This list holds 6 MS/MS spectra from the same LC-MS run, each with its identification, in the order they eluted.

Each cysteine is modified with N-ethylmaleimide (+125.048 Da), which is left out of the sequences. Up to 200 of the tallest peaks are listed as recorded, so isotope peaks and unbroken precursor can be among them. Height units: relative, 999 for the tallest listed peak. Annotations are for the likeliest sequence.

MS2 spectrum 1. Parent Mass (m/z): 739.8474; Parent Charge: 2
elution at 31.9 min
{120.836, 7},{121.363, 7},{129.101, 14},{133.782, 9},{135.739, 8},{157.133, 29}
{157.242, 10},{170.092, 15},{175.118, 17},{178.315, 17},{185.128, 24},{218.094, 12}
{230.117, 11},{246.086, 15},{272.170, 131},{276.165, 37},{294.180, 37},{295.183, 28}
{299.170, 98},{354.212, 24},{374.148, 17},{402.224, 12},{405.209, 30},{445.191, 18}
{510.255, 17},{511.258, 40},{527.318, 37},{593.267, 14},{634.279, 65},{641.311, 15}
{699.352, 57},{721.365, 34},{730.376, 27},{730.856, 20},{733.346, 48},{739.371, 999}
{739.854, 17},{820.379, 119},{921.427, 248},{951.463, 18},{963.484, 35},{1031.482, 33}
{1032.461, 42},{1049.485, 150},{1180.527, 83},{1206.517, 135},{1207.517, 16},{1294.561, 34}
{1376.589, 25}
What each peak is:
y1 +R 175.118
y2 +T 276.165
y3 +E 405.209
y5 +ND 634.279
y6 +V 733.346
y7 +S 820.379
y8 +T 921.427
y9 +Q 1049.485
y10 +M 1180.527
y11 +N 1294.561
b2 +LA 185.128
b3 +N 299.170
y9-H2O 1031.482
y9-NH3 1032.461
b6-H2O 641.311
a2 157.133
internal NMQ 374.148
Call: LANMQTSVNDETR (99%)
Mass error: -1.9 ppm
Explained intensity: 37%
Backbone bonds with an ion: 10 of 12
Stretches of unproven order: L1-A2, N9-D10

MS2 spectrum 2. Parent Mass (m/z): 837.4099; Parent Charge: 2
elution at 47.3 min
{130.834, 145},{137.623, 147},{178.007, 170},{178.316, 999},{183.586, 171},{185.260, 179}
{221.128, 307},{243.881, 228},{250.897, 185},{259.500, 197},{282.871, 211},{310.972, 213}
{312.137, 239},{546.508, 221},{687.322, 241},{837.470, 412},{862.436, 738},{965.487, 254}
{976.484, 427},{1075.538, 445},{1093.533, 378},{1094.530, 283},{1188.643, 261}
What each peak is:
y7 862.436
y8 +N 976.484
y9 +V 1075.538
y10 +L 1188.643
b11-CH4SO 1093.533
b11-CH4SO isotope 1094.530
Call: DGNQALVNPM[+15.9949]TIEQK (90%)
Mass error: -2.3 ppm
Explained intensity: 36%
Backbone bonds with an ion: 4 of 14
Stretches of unproven order: D1-A5, P9-K15

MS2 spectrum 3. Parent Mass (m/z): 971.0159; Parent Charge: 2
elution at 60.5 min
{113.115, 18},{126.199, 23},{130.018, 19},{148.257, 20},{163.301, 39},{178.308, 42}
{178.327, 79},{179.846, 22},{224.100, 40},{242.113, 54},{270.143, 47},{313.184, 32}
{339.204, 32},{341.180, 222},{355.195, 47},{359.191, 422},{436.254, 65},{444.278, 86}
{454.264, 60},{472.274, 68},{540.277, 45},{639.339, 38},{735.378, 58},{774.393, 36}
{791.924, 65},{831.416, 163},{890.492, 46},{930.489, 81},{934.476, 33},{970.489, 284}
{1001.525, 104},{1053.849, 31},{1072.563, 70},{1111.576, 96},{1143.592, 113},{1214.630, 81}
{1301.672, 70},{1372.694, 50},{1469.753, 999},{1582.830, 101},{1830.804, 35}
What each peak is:
y8 774.393
y9 +G 831.416
y10 +V 930.489
y11 +A 1001.525
y12 +A 1072.563
y13 +A 1143.592
y14 +A 1214.630
y15 +S 1301.672
y16 +A 1372.694
y17 +P 1469.753
y17++ 735.378
y18++ +L 791.924
b4 359.191
b5 +L 472.274
b19 1582.830
b3-H2O 242.113
b4-H2O 341.180
b5-H2O 454.264
a5 444.278
internal AAAV 313.184
Call: ASTVLPASAAAAVGATSGVPDK (99%)
Mass error: -2.2 ppm
Explained intensity: 73%
Backbone bonds with an ion: 12 of 21
Stretches of unproven order: A1-V4, A15-V19, P20-K22

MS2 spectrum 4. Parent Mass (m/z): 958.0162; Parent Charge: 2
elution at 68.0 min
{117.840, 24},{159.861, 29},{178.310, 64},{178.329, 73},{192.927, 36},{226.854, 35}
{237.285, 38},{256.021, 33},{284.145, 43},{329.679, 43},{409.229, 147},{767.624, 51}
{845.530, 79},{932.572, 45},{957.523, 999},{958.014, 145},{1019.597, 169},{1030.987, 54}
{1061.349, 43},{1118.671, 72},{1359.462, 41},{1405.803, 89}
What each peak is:
y3 +PHR 409.229
y7 845.530
y8 +S 932.572
y9 +S 1019.597
y10 +V 1118.671
y13 +SSL 1405.803
prec++ 958.014
Call: YSSTASSLVSSPLLLPHR (90%)
Mass error: -1.7 ppm
Explained intensity: 32%
Backbone bonds with an ion: 6 of 17
Stretches of unproven order: Y1-A5, S6-L8, P12-L15, P16-R18

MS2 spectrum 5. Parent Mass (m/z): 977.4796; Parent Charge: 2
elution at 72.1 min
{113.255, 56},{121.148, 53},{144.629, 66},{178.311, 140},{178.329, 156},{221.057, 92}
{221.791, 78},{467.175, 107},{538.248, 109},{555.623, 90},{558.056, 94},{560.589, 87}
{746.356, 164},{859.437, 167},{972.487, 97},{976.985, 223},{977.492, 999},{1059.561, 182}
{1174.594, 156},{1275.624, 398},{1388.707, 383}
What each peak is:
y6 746.356
y7 +L 859.437
y9 +SL 1059.561
y11 +TD 1275.624
y12 +L 1388.707
b4 467.175
Call: YTSDVLTDSLLYAEHAR (90%)
Mass error: -1.7 ppm
Explained intensity: 36%
Backbone bonds with an ion: 6 of 16
Stretches of unproven order: Y1-D4, T7-D8, S9-L10, Y12-R17

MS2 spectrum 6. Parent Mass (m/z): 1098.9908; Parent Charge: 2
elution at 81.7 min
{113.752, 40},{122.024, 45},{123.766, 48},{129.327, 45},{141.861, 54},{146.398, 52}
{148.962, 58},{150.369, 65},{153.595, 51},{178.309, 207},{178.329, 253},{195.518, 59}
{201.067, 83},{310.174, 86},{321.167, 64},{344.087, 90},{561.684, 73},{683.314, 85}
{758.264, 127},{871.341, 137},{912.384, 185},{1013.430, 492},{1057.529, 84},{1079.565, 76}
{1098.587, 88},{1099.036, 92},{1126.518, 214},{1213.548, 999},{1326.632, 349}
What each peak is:
y2 +YK 310.174
y5 +NQM 683.314
y7 +ND 912.384
y8 +T 1013.430
y9 +I 1126.518
y10 +S 1213.548
y11 +I 1326.632
b6 758.264
b7 +L 871.341
internal CD 344.087
Call: GLCDDELISITNDNQMYK (90%)
Mass error: -2.0 ppm
Explained intensity: 64%
Backbone bonds with an ion: 8 of 17
Stretches of unproven order: G1-E6, N12-D13, N14-M16, Y17-K18

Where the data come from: The study's record names Yarrowia lipolytica and Rhodotorula toruloides. Sample conditions: strain: IFO0880; material: cells; method: label-free data-dependent acquisition, Orbitrap Fusion Lumos. The digestion used trypsin. Fragmentation was carried out by HCD.